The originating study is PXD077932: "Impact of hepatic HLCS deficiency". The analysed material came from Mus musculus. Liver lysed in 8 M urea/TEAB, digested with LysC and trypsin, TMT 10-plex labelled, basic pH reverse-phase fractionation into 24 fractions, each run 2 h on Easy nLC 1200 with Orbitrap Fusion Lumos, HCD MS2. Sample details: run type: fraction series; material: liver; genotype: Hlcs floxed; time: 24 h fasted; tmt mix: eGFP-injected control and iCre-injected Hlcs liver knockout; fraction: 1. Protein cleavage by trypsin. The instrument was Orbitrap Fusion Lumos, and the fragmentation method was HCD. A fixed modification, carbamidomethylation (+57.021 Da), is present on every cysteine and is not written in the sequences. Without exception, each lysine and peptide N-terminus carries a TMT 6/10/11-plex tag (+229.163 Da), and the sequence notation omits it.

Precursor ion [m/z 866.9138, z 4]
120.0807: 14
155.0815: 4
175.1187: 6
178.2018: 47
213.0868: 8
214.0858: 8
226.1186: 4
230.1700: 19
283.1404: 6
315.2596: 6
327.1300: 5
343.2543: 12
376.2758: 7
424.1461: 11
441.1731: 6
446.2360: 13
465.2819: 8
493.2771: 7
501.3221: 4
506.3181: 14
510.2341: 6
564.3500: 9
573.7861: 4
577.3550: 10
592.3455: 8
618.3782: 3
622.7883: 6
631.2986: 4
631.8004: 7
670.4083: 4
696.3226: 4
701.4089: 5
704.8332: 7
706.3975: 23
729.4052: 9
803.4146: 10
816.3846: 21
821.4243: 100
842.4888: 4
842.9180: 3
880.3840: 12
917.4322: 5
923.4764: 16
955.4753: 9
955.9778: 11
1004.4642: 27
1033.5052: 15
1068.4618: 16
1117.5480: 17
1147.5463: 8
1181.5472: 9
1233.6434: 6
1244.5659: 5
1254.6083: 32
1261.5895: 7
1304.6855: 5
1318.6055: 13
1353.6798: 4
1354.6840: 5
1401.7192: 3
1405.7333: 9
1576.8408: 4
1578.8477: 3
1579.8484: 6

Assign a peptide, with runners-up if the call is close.
IYAEDPDNNFM[+15.9949]PGAGPLVHLSTPSADM[+15.9949]STR
Probability correct: 0.99
Also possible: none close

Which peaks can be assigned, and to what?
m/z 821.4243: b5
m/z 1254.6083: y12-64
m/z 1004.4642: y10-64
m/z 706.3975: b4
m/z 816.3846: y8-64
m/z 230.1700: whole tag
m/z 1117.5480: y11-64
m/z 1068.4618: y10
m/z 923.4764: y19-64^2+
m/z 1033.5052: b7
m/z 120.0807: immonium F
m/z 506.3181: b2
m/z 1318.6055: y12
m/z 446.2360: y4-64
m/z 343.2543: b1
m/z 880.3840: y8
m/z 955.9778: y19^2+ 13C
m/z 803.4146: b5-18
m/z 577.3550: b3
m/z 1181.5472: y11
m/z 955.4753: y19^2+
m/z 213.0868: DP internal
m/z 1147.5463: b8
m/z 493.2771: PGAGPL internal
m/z 1261.5895: b9
m/z 510.2341: y4
m/z 441.1731: PDNN internal
m/z 175.1187: y1
m/z 315.2596: a1
m/z 283.1404: PGAG internal
m/z 917.4322: y9-64
m/z 327.1300: PDN internal
m/z 1354.6840: y13-64 13C
m/z 1244.5659: b9-17
m/z 1353.6798: y13-64
m/z 226.1186: PGA internal
m/z 155.0815: PG internal
m/z 842.9180: y16^2+

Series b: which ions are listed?
b1, b2, b3, b4, b5, b7, b8 and b9.

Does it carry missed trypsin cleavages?
It has none.